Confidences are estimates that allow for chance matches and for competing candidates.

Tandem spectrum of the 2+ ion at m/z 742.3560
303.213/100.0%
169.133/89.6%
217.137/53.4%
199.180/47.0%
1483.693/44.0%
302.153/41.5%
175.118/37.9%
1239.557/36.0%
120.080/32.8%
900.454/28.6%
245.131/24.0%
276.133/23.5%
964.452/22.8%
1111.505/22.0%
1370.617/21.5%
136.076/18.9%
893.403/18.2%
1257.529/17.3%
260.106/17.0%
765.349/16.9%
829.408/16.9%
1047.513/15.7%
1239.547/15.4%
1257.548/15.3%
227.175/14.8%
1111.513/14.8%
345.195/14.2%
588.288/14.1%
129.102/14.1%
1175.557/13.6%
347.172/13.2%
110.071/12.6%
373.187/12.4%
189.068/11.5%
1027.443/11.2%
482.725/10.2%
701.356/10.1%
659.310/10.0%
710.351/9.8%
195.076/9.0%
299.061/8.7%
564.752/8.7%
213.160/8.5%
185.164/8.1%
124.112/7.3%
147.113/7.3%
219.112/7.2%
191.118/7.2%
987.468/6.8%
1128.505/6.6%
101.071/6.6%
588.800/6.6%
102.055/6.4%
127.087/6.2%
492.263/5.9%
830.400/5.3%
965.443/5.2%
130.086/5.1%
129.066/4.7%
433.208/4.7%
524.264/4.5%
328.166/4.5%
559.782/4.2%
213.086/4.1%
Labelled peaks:
m/z 175.118: y1 +R
m/z 303.213: y2 +K
m/z 765.349: y6
m/z 893.403: y7 +Q
m/z 964.452: y8 +A
m/z 482.725: y8++
m/z 1111.513: y9 +F
m/z 1239.557: y11 +GA
m/z 1370.617: y12 +M
m/z 245.131: b2 +LM
m/z 302.153: b3 +G
m/z 373.187: b4 +A
m/z 829.408: y7-CH4SO
m/z 900.454: y8-CH4SO
m/z 1047.513: y9-CH4SO
m/z 701.356: b7-H2O
m/z 830.400: b8-H2O
m/z 217.137: a2
m/z 345.195: a4
m/z 710.351: precursor-CH4SO++
m/z 1483.693: precursor
m/z 129.066: int(GA)
m/z 189.068: int(MG)
m/z 191.118: int(AF-CO)
m/z 219.112: int(AF)
m/z 260.106: int(MGA)
m/z 276.133: int(GAF)
m/z 347.172: int(FAQ)
m/z 101.071: imm Q
m/z 102.055: imm E
m/z 120.080: imm F
Proposed sequence: LMGAFAQEM[Oxidation]ADKR, 99%
Elemental formula: C62H102N18O20S2
Bonds covered: 9 of 12
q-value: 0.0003
Observed mass: 1482.697 Da

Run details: Digestion protease: trypsin. Measured on Q Exactive. Peaks come from MaxQuant's processed lists, in which most multiply charged fragments are given as 1+.